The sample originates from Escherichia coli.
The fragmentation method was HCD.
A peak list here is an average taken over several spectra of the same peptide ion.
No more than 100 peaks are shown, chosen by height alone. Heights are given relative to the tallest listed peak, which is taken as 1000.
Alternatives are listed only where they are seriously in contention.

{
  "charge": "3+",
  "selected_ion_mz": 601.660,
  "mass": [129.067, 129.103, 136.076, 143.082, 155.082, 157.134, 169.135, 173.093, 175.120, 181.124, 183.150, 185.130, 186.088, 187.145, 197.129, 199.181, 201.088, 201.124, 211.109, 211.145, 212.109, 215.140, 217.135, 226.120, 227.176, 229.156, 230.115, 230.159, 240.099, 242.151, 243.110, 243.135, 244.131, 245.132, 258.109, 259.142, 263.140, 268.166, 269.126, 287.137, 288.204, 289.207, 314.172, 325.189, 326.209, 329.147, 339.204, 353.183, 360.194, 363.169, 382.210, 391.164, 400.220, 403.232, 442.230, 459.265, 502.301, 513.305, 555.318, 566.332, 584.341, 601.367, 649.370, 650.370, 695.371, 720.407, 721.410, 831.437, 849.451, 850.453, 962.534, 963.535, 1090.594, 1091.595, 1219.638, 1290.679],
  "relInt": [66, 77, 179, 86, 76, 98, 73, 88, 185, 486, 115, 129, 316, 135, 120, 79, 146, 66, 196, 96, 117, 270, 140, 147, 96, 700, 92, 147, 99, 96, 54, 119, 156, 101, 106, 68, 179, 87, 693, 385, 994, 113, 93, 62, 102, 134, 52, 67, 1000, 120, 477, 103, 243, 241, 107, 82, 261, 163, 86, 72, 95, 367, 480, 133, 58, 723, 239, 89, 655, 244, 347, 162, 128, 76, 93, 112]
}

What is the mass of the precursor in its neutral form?
1801.958 Da, which is the difference m/z − 1.00728 multiplied by 3.

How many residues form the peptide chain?
The peptide is 16 residues long.

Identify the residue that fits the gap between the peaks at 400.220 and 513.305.
It works out to 113.085, which fits leucine or isoleucine (L/I) (residue mass 113.084).

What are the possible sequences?
[Carbamyl]-AATILAEQLEAFVDLR
Chance of being right: 99%

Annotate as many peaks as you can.
175.120,y1
288.204,y2
403.232,y3
502.301,y4
649.370,y5
325.189,y5^2+
720.407,y6
849.451,y7
962.534,y8
1090.594,y9
1219.638,y10
1290.679,y11
186.088,b2
287.137,b3
400.220,b4
513.305,b5
584.341,b6
831.437,y7-18
269.126,b3-18
382.210,b4-18
566.332,b6-18
695.371,b7-18
259.142,a3
155.082,int(AT-18)
157.134,int(LA-28)
173.093,int(AT)
185.130,int(LA)
187.145,int(TI-28)
197.129,int(TI-18)
199.181,int(IL-28)
201.088,int(AE)
215.140,int(TI)
227.176,int(IL)
230.115,int(EQ-28)
240.099,int(EQ-18)
242.151,int(QL)
243.135,int(LE)
258.109,int(EQ)
314.172,int(LAE)
329.147,int(AEQ)
442.230,int(LAEQ)
289.207,y2 isotope
650.370,y5 isotope
721.410,y6 isotope
850.453,y7 isotope
963.535,y8 isotope
1091.595,y9 isotope

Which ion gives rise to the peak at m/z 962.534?
The peak at m/z 962.534 belongs to y8, i.e. the last 8 residues (LEAFVDLR), charge 1+.

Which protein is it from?
DNA-directed RNA polymerase subunit alpha (rpoA, P0A7Z4), residues 220 to 235.

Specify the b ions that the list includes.
b2, b3, b4, b5 and b6.

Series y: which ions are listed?
y1, y2, y3, y4, y5, y6, y7, y8, y9, y10 and y11.